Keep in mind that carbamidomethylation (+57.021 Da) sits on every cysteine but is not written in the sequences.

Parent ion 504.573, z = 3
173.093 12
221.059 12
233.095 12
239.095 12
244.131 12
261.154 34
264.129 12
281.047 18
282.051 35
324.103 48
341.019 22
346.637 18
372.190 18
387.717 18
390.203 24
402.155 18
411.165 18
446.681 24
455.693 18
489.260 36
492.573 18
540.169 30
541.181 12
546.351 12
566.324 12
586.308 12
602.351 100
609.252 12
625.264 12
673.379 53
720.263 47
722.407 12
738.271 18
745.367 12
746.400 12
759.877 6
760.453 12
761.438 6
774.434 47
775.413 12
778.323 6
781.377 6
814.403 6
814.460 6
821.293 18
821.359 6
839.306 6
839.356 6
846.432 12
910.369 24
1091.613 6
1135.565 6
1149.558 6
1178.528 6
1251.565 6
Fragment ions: 173.093 (TA internal), 244.131 (y2-NH3), 261.154 (y2), 324.103 (b2), 372.190 (y3-H2O), 387.717 (y7^2), 390.203 (y3), 489.260 (y4), 540.169 (b4), 602.351 (y5), 673.379 (y6), 720.263 (b6-H2O), 738.271 (b6), 774.434 (y7), 910.369 (b8), 1251.565 (b11)
Peptide call: YCTDPTTAIVENK (firm, 99%)
Mods: only the fixed ones; Calculated mass: 1510.6974 Da; Bonds covered: 8 of 12; Neutral mass: 1510.697 Da

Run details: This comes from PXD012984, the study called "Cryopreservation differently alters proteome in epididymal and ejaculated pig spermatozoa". The sample was taken from Sus scrofa domesticus. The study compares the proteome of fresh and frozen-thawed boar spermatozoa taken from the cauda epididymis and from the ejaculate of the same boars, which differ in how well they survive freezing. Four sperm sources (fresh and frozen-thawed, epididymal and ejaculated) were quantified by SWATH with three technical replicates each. Sperm pellets extracted in urea/thiourea/CHAPS buffer, cleaned by 1D SDS-PAGE, in-gel trypsin digestion; nanoLC C18 180 min gradient on TripleTOF 5600, data-dependent acquisition for the spectral library and SWATH for quantification. The sample: material: spermatozoa. The protease here was trypsin. What were the spectra measured on? TripleTOF 5600.